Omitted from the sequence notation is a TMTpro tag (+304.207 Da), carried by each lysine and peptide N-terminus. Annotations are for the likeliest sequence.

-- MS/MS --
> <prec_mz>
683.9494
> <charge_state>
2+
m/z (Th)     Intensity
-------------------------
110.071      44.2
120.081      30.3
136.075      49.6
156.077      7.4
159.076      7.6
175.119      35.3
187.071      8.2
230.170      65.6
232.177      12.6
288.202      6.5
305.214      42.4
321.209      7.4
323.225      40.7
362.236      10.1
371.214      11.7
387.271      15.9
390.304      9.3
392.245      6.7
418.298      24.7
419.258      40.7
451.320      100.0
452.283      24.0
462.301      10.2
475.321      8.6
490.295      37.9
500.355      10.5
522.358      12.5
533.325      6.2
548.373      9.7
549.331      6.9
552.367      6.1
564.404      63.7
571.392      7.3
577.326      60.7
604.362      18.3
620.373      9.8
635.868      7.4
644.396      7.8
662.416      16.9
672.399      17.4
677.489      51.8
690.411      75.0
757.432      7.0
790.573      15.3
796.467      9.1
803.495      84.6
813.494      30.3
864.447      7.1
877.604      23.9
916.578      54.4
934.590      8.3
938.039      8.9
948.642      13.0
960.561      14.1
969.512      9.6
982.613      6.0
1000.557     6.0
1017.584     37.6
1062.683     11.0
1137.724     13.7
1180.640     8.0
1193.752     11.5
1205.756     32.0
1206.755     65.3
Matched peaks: 159.076 (internal AS); 305.214 (cleaved tag); 419.258 (b1+); 451.320 (y1+); 462.301 (a2+); 490.295 (b2+); 549.331 (a3+); 564.404 (y2+); 577.326 (b3+); 662.416 (a4+); 672.399 (b4-H2O+); 677.489 (y3+); 690.411 (b4+); 790.573 (y4+); 803.495 (b5+); 877.604 (y5+); 916.578 (b6+); 948.642 (y6+)
Sequence: NASILLK
Posterior probability: 99%
PTMs: only the fixed ones
Theoretical neutral mass: 1365.8841 Da
Precursor mass error: +0.1 ppm
Explained intensity: 47%
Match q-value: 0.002
Order not fixed by the main ion series: none

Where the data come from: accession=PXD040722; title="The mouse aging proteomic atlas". Sampled organism(s): Mus musculus. For digestion, trypsin was used. Instrument for these spectra: Orbitrap Fusion Lumos.